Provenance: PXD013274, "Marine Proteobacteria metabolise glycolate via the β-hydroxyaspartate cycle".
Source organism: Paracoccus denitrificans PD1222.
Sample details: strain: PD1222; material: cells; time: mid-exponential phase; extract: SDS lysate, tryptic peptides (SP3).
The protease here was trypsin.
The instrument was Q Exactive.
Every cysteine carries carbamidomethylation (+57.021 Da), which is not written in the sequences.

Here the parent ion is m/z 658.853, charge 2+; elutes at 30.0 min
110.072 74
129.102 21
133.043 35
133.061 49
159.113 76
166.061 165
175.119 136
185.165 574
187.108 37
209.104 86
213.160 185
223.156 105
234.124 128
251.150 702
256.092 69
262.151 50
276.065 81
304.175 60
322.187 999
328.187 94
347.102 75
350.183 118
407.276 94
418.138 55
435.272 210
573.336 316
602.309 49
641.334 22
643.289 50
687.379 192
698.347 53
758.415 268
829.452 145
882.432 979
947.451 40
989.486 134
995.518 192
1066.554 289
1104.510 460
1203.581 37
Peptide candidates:
1. LHALPSPAPEER	very strong, 99%
Elemental formula: C58H93N17O18 | Monoisotopic mass: 1315.6884 Da | Backbone bonds with an ion: 6 of 11 | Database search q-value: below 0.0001 | Protein match: Uncharacterized protein (Pden_4744, A1BBB1) | Location: 49-60 | Observed mass: 1315.691 Da | Order taken from the database: P5-S6, P7-E11
Assignments: 322.187 = b3, 882.432 = y8, 251.150 = b2, 1066.554 = y10, 435.272 = b4, 995.518 = y9, 175.119 = y1, 223.156 = a2, 407.276 = a4, 209.104 = int. HA, 110.072 = imm(H), 304.175 = b3-H2O, 698.347 = y6, 602.309 = y11(2+)
Looks chimeric with: IVDCAANPTLSR, charge 2, m/z 658.83; its peaks: 213.160 = b2, 262.151 = y2, 328.187 = b3, 573.336 = y5, 687.379 = y6, 758.415 = y7, 829.452 = y8, 989.486 = y9, 1104.510 = y10, 1203.581 = y11